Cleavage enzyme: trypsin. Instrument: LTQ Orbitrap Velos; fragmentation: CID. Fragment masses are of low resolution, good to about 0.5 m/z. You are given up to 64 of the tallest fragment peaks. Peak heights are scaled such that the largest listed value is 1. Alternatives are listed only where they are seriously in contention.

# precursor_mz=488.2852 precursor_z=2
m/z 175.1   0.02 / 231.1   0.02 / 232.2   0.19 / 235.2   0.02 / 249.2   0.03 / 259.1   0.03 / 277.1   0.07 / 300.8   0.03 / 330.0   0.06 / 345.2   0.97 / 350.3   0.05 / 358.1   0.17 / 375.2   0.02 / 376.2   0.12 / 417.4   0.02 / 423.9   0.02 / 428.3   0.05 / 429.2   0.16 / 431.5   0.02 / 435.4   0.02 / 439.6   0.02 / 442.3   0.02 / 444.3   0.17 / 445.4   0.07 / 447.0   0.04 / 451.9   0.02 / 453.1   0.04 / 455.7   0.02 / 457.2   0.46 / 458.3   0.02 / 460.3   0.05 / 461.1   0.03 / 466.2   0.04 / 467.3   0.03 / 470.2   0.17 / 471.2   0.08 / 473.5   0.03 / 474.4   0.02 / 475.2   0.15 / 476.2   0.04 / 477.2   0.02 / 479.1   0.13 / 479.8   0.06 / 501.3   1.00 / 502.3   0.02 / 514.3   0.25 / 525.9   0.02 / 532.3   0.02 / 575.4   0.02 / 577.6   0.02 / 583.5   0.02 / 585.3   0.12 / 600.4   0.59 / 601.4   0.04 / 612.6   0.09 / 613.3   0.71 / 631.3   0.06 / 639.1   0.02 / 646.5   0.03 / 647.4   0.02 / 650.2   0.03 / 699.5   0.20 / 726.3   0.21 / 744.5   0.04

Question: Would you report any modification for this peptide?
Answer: Nope.

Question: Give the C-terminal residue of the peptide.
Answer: Arginine, symbol R.

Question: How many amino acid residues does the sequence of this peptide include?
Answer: Residue count: 9.

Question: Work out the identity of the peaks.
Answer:
y1+ +R	175.1
y2+ +G	232.2
y3+ +I	345.2
y4+ +V	444.3
y5+ +G	501.3
y6+ +V	600.4
y6++	300.8
y7+ +V	699.5
y7++	350.3
b2+ +EF	277.1
b3+ +V	376.2
b4+ +V	475.2
b6+ +GV	631.3
b7+ +I	744.5
b2-H2O+	259.1
b3-H2O+	358.1
b4-H2O+	457.2
b5-H2O+	514.3
b6-H2O+	613.3
a2+	249.2
parent-H2O++	479.1
y4+ M+1	445.4
b4-H2O+ M+1	458.3
b4+ M+1	476.2
y5+ M+1	502.3
y6+ M+1	601.4

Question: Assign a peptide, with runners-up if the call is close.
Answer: EFVVGVIGR
Confidence in the match: confident

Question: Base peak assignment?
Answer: The peak at m/z 501.3 is the ion y5+, which here means the last 5 residues (GVIGR), charge 1+.

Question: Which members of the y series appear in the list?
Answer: y1, y2, y3, y4, y5, y6 and y7.

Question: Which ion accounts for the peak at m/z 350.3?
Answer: Peak m/z 350.3 -> y7++: the last 7 residues (VVGVIGR), charge 2+.